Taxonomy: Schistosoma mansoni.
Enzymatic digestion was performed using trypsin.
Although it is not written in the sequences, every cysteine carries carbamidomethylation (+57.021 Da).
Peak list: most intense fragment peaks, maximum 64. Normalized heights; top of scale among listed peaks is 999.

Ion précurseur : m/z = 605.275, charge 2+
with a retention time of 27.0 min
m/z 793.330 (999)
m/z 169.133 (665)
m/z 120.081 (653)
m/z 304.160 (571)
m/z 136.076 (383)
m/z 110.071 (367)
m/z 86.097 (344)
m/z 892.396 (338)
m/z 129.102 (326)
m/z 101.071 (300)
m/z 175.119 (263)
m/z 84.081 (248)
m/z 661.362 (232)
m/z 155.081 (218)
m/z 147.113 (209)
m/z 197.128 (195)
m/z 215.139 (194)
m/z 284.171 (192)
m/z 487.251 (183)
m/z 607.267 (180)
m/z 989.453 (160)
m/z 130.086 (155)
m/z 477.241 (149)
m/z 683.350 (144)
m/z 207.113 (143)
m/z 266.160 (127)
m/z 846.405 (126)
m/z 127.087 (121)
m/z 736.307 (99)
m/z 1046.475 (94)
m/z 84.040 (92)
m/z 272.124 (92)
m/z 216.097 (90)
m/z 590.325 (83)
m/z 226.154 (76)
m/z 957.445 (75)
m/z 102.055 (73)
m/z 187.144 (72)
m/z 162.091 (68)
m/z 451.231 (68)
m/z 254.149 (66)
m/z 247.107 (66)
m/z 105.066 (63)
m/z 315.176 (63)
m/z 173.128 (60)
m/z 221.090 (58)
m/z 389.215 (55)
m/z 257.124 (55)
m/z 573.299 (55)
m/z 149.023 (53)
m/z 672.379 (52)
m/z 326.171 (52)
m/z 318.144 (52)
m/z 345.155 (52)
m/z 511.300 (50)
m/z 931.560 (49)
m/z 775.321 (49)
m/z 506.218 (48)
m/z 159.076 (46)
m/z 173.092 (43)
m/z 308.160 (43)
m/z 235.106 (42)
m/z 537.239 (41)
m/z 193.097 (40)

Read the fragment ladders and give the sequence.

The 2+ precursor ion, m/z 605.275, has neutral mass 1208.535 Da.

y series, C-terminal end first, starting from the mass of water plus a proton (19.018):
y1 175.119: +156.101 = R
y2 304.160: +129.041 = E
y4 506.218: +202.058 = possibly A + M, or D + S (order not shown)
y5 607.267: +101.049 = T
y6 736.307: +129.040 = E
y7 793.330: +57.023 = G
y8 892.396: +99.066 = V
y9 989.453: +97.057 = P
y10 1046.475: +57.022 = G
What remains between the final y ion and the whole peptide (MH+)? 163.07 = Y

The b ions, taken from the N-terminus, build up from a proton (1.007):
b2 221.090: +220.083 = possibly G + Y (order not shown)
b3 318.144: +97.054 = P

Putting the steps together: YGPVGET{202.058}ER. This is not a full sequence.

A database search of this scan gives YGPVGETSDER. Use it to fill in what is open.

202.058 Da is SD, whose residues add up to 202.059.
Calculated mass 1208.531 Da; observed 1208.535 Da.

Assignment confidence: 0.99
Ion assignments: 102.055 (E immonium), 136.076 (Y immonium), 175.119 (y1), 193.097 (a2), 221.090 (b2), 254.149 (internal GPV), 304.160 (y2), 318.144 (b3), 506.218 (y4), 607.267 (y5), 736.307 (y6), 775.321 (y7-H2O), 793.330 (y7), 892.396 (y8), 989.453 (y9), 1046.475 (y10)